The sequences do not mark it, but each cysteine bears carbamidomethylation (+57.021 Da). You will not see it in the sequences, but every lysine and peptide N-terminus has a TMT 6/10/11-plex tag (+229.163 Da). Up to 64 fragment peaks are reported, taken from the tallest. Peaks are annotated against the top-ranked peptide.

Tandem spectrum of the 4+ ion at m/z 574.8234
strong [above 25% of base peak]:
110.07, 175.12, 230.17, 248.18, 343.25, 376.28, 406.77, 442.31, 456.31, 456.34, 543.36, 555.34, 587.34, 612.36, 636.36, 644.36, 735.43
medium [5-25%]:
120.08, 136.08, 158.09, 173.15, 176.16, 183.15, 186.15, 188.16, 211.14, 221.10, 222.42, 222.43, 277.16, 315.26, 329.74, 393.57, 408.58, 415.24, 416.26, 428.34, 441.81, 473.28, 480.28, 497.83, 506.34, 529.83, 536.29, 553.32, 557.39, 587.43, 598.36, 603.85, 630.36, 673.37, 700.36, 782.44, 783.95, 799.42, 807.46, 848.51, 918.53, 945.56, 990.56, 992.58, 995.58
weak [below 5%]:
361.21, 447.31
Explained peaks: 110.07 = Imm-H, 158.09 = y1-NH3, 175.12 = y1, 230.17 = whole tag, 277.16 = y4++, 329.74 = b2++, 406.77 = b4++, 416.26 = y3, 456.31 = b5++, 529.83 = b6++, 536.29 = y4-NH3, 553.32 = y4, 587.34 = b7++, 587.43 = b1, 636.36 = y5-CH4SO, 644.36 = b8++, 700.36 = y5, 735.43 = y6-CH4SO, 799.42 = y6, 848.51 = y7-CH4SO, 945.56 = y8-CH4SO
Peptide: KAPGVM[Oxidation]DNPLVM[Oxidation]HQLR
Reliability: 99%
Chemical formula: C94[13C]8H172N26[15N]2O27S2 | Calculated mass: 2295.2597 Da | Precursor error: +2.1 ppm | Intensity explained: 48% | Cleavages seen: 12 of 15 | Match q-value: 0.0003 | Organism: Mus musculus | Order not fixed by the main ion series: P3-G4, P9-L10, Q14-L15

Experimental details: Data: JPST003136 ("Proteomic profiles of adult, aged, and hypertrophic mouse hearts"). The sample was taken from Mus musculus. The study examines how protein isoform usage in the mouse heart changes with age and with isoproterenol-induced pathological hypertrophy, compared with the fetal gene program. Adult and aged mice of both sexes received saline or isoproterenol by osmotic pump for 7 or 14 days. Left ventricle proteomes were multiplexed with TMT 10-plex. Sample conditions: strain: C57BL/6J; material: heart left ventricle. Cleavage enzyme: trypsin. Spectra were recorded on Q Exactive using HCD fragmentation.